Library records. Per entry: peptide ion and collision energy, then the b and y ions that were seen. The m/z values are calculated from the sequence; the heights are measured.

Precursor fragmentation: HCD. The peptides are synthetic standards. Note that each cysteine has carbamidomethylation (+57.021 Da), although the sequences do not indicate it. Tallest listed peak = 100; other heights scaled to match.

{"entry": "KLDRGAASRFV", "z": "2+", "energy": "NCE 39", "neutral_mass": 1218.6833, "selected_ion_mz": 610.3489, "ions": {"118.086": [30.08, "y1"], "242.186": [8.22, "b2"], "265.155": [31.80, "y2"], "357.213": [13.91, "b3"], "432.246": [100.00, "y8++"], "478.275": [81.63, "b9++"], "489.759": [9.31, "y9++"], "508.288": [7.65, "y4"], "513.314": [22.71, "b4"], "546.301": [18.24, "y10++"], "551.809": [22.29, "b10++"], "579.325": [18.12, "y5"], "641.373": [7.54, "b6"], "650.362": [12.36, "y6"], "707.383": [70.17, "y7"], "712.410": [9.98, "b7"], "799.442": [15.37, "b8"]}}

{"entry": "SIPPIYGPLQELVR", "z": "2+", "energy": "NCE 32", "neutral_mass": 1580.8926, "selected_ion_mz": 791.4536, "ions": {"175.119": [1.41, "y1"], "201.123": [1.11, "b2"], "274.187": [0.14, "y2"], "298.176": [0.32, "b3"], "387.271": [0.91, "y3"], "395.229": [0.13, "b4"], "427.758": [0.60, "y7++"], "456.269": [0.46, "y8++"], "516.314": [0.54, "y4"], "537.801": [1.54, "y9++"], "594.343": [0.46, "y10++"], "642.869": [9.79, "y11++"], "644.373": [0.65, "y5"], "671.376": [0.13, "b6"], "691.396": [100.00, "y12++"], "757.457": [0.25, "y6"], "854.509": [4.93, "y7"], "911.531": [9.91, "y8"], "1074.594": [12.82, "y9"], "1187.678": [3.68, "y10"], "1284.731": [9.05, "y11"], "1381.784": [1.85, "y12"]}}

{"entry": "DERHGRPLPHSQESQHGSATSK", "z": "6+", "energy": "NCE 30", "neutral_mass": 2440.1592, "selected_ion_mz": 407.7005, "ions": {"147.113": [50.78, "y1"], "234.145": [82.03, "y2"], "321.170": [17.38, "b8+++"], "335.193": [31.05, "y3"], "344.175": [22.31, "y7++"], "376.183": [19.36, "b6++"], "399.207": [40.43, "b10+++"], "428.218": [11.55, "b11+++"], "470.904": [16.50, "b12+++"], "481.252": [100.00, "b8++"], "493.262": [22.08, "y5"], "513.919": [26.68, "b13+++"], "529.778": [59.57, "b9++"], "542.929": [41.55, "b14+++"], "550.283": [48.97, "y6"], "580.271": [19.07, "y11++"], "598.308": [51.42, "b10++"], "641.824": [21.23, "b11++"]}}

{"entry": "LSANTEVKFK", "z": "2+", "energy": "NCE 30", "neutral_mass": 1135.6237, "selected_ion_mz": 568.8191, "ions": {"147.113": [54.64, "y1"], "201.123": [64.26, "b2"], "294.181": [31.69, "y2"], "386.203": [11.77, "b4"], "422.276": [19.81, "y3"], "433.243": [20.94, "y7++"], "468.761": [56.84, "y8++"], "487.251": [11.00, "b5"], "512.277": [100.00, "y9++"], "521.345": [19.67, "y4"], "650.387": [20.76, "y5"], "751.435": [30.83, "y6"], "865.478": [62.65, "y7"], "936.515": [79.69, "y8"], "990.525": [12.01, "b9"], "1023.547": [49.15, "y9"]}}

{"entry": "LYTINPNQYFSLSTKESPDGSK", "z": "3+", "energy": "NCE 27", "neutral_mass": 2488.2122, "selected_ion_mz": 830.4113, "ions": {"147.113": [3.22, "y1"], "277.155": [17.24, "b2"], "291.166": [6.45, "y3"], "378.202": [17.92, "b3"], "503.246": [7.23, "y5"], "590.278": [5.73, "y6"], "605.329": [2.45, "b5"], "618.309": [3.14, "y12++"], "691.844": [2.14, "y13++"], "719.321": [4.66, "y7"], "773.375": [4.46, "y14++"], "837.404": [4.35, "y15++"], "847.416": [3.55, "y8"], "894.426": [10.53, "y16++"], "942.952": [100.00, "y17++"], "948.463": [4.09, "y9"], "999.974": [53.22, "y18++"], "1035.495": [11.58, "y10"], "1056.516": [14.82, "y19++"], "1107.040": [22.28, "y20++"], "1107.547": [21.79, "b9"], "1148.579": [3.19, "y11"], "1188.571": [3.86, "y21++"], "1235.611": [9.80, "y12"], "1382.680": [6.67, "y13"], "1545.743": [6.04, "y14"], "1673.802": [2.15, "y15"]}}

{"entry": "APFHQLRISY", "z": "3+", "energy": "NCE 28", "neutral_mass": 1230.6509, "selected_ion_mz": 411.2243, "ions": {"169.097": [8.18, "b2"], "182.081": [26.62, "y1"], "227.116": [1.28, "b4++"], "269.113": [11.22, "y2"], "291.145": [0.51, "b5++"], "326.195": [0.50, "y5++"], "382.197": [17.90, "y3"], "390.224": [15.90, "y6++"], "425.738": [5.90, "b7++"], "453.224": [1.65, "b4"], "458.754": [57.15, "y7++"], "482.280": [2.89, "b8++"], "525.796": [6.95, "b9++"], "532.288": [56.82, "y8++"], "538.298": [12.30, "y4"], "580.814": [100.00, "y9++"], "651.382": [18.94, "y5"], "779.441": [34.98, "y6"], "916.500": [15.38, "y7"], "1063.568": [3.20, "y8"]}}

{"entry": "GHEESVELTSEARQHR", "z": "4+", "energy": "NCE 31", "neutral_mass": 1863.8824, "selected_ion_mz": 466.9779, "ions": {"175.119": [32.64, "y1"], "195.088": [19.08, "b2"], "324.130": [10.09, "b3"], "334.191": [17.71, "y5++"], "398.712": [12.24, "y6++"], "440.236": [6.52, "y3"], "442.228": [40.50, "y7++"], "453.173": [12.88, "b4"], "492.752": [100.00, "y8++"], "540.205": [33.01, "b5"], "549.294": [79.54, "y9++"], "613.815": [59.47, "y10++"], "639.273": [15.37, "b6"], "768.316": [20.07, "b7"]}}

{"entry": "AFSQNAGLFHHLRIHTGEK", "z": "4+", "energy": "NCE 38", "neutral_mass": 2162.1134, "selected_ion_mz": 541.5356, "ions": {"147.113": [100.00, "y1"], "219.113": [34.52, "b2"], "333.177": [20.41, "y3"], "434.225": [47.83, "y4"], "477.280": [22.83, "y8++"], "545.809": [26.98, "y9++"], "614.339": [56.45, "y10++"], "687.873": [39.43, "y11++"], "744.415": [21.07, "y12++"], "772.926": [40.92, "y13++"], "808.444": [33.98, "y14++"], "865.455": [41.06, "b15++"], "865.466": [41.06, "y15++"], "944.490": [17.07, "b17++"], "953.553": [19.85, "y8"], "1090.612": [24.57, "y9"]}}

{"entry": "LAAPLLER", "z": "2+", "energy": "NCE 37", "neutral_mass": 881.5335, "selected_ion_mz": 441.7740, "ions": {"175.119": [41.04, "y1"], "185.128": [100.00, "b2"], "256.166": [4.91, "b3"], "265.668": [0.38, "y4++"], "304.162": [9.69, "y2"], "314.195": [37.16, "y5++"], "349.713": [0.33, "y6++"], "353.218": [1.87, "b4"], "417.246": [46.04, "y3"], "466.302": [1.08, "b5"], "530.330": [56.69, "y4"], "627.382": [97.07, "y5"], "698.420": [46.24, "y6"], "769.457": [37.92, "y7"]}}

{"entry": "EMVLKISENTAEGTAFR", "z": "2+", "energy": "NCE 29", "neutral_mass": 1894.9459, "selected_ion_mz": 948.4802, "ions": {"175.119": [22.74, "y1"], "261.090": [24.96, "b2"], "360.159": [42.36, "b3"], "551.294": [28.61, "y5"], "712.362": [33.15, "y13++"], "714.422": [49.61, "b6"], "751.373": [20.81, "y7"], "768.904": [25.76, "y14++"], "1095.506": [21.45, "y10"], "1182.539": [100.00, "y11"], "1295.623": [73.10, "y12"], "1423.718": [37.74, "y13"]}}

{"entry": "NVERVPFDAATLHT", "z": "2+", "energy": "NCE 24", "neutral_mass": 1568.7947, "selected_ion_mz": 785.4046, "ions": {"214.119": [3.12, "b2"], "257.124": [75.05, "y2"], "370.208": [11.68, "y3"], "471.256": [9.31, "y4"], "479.243": [1.10, "b8++"], "499.262": [4.51, "b4"], "514.762": [8.23, "b9++"], "536.277": [1.24, "y10++"], "542.293": [3.94, "y5"], "550.280": [9.81, "b10++"], "598.331": [12.24, "b5"], "600.804": [16.33, "b11++"], "613.330": [26.64, "y6"], "614.328": [9.14, "y11++"], "657.346": [2.74, "b12++"], "678.849": [3.31, "y12++"], "725.875": [100.00, "b13++"], "728.383": [3.16, "y13++"], "842.452": [2.80, "b7"], "957.479": [31.69, "b8"], "972.479": [9.99, "y9"], "1028.516": [4.61, "b9"], "1071.547": [3.22, "y10"], "1099.553": [9.89, "b10"], "1200.601": [15.49, "b11"], "1313.685": [66.50, "b12"]}}

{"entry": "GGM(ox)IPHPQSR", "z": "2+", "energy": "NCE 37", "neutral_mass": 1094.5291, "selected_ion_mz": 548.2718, "ions": {"115.050": [0.44, "b2"], "175.119": [4.56, "y1"], "262.086": [41.14, "b3"], "262.151": [2.56, "y2"], "312.664": [6.05, "y5++"], "361.191": [12.82, "y6++"], "375.170": [0.54, "b4"], "390.210": [1.54, "y3"], "417.733": [0.53, "y7++"], "472.222": [0.97, "b5"], "487.262": [52.59, "y4"], "491.250": [0.32, "y8++"], "519.761": [0.42, "y9++"], "609.281": [2.63, "b6"], "624.321": [11.83, "y5"], "721.374": [100.00, "y6"], "834.458": [5.99, "y7"]}}

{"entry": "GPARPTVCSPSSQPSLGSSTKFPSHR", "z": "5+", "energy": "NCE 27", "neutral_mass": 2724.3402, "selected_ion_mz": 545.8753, "ions": {"155.081": [1.95, "b2"], "175.119": [3.15, "y1"], "226.119": [1.25, "b3"], "248.635": [2.24, "y4++"], "322.169": [1.29, "y5++"], "340.198": [5.00, "b7++"], "368.525": [0.71, "y10+++"], "382.220": [3.57, "b4"], "386.217": [0.92, "y6++"], "399.210": [1.18, "y3"], "406.219": [0.62, "y11+++"], "420.213": [6.87, "b8++"], "436.741": [0.63, "y7++"], "463.729": [15.41, "b9++"], "467.581": [30.88, "y13+++"], "480.257": [2.15, "y8++"], "496.263": [13.31, "y4"], "510.267": [1.63, "y14+++"], "512.256": [3.77, "b10++"], "523.773": [4.50, "y9++"], "552.283": [31.76, "y10++"], "555.772": [13.31, "b11++"], "580.320": [2.05, "b6"], "599.288": [9.14, "b12++"], "600.639": [8.54, "y17+++"], "608.825": [18.30, "y11++"], "629.650": [1.66, "y18+++"], "643.331": [9.33, "y5"], "652.341": [15.91, "y12++"], "663.317": [11.58, "b13++"], "679.389": [8.22, "b7"], "682.994": [0.58, "y19+++"], "700.868": [100.00, "y13++"], "755.359": [1.91, "b15++"], "764.897": [1.49, "y14++"], "771.426": [1.97, "y6"], "808.413": [1.45, "y15++"], "839.419": [4.79, "b8"], "840.412": [2.30, "b17++"], "851.929": [1.63, "y16++"], "872.474": [1.55, "y7"], "900.455": [2.08, "y17++"], "926.451": [9.02, "b9"], "927.444": [4.50, "b19++"], "959.506": [0.97, "y8"], "1046.538": [0.80, "y9"], "1103.559": [1.33, "y10"], "1110.536": [0.64, "b11"], "1197.568": [0.59, "b12"]}}

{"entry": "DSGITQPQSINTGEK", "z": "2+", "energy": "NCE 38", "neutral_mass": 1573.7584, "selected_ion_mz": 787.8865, "ions": {"147.113": [11.39, "y1"], "203.066": [7.38, "b2"], "260.088": [32.64, "b3"], "276.155": [4.81, "y2"], "333.177": [18.10, "y3"], "373.172": [16.15, "b4"], "434.225": [27.64, "y4"], "474.219": [9.55, "b5"], "487.251": [5.54, "y9++"], "548.267": [43.21, "y5"], "661.352": [11.79, "y6"], "748.384": [29.79, "y7"], "876.442": [7.70, "y8"], "973.495": [100.00, "y9"], "1202.601": [7.09, "y11"]}}